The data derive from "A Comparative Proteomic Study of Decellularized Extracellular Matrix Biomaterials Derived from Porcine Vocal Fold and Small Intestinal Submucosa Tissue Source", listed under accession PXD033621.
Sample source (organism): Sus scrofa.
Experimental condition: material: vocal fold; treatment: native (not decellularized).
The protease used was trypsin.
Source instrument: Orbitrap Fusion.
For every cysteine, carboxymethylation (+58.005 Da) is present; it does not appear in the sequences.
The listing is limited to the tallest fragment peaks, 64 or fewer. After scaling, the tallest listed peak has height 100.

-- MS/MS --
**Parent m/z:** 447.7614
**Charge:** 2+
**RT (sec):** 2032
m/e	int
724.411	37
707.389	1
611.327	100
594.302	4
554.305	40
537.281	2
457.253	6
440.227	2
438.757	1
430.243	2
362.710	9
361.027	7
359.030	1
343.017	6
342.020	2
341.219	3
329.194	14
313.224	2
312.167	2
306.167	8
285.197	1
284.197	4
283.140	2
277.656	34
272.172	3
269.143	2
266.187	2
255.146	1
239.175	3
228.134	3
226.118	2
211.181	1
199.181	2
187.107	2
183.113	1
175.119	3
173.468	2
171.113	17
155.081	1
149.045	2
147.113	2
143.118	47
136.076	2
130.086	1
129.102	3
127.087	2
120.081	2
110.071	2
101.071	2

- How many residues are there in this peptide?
  9 residues long.

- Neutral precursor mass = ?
  893.508 Da, from (m/z − 1.00728) × 2.

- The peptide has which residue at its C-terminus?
  R, arginine.

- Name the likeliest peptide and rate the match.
  1. GLLGPQGPR (prob. 0.99)

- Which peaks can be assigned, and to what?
  101.071: imm(Q), 127.087: internal GP-CO, 143.118: a2, 155.081: internal GP, 171.113: b2, 175.119: y1, 226.118: internal PQ, 255.146: y2-NH3, 266.187: b3-H2O, 269.143: y5-NH3^2, 272.172: y2, 277.656: y5^2, 283.140: internal GPQ, 284.197: b3, 306.167: y6^2, 312.167: y3-NH3, 313.224: a4, 329.194: y3, 341.219: b4, 362.710: y7^2, 438.757: p-H2O^2, 440.227: y4-NH3, 457.253: y4, 537.281: y5-NH3, 554.305: y5, 594.302: y6-NH3, 611.327: y6, 707.389: y7-NH3, 724.411: y7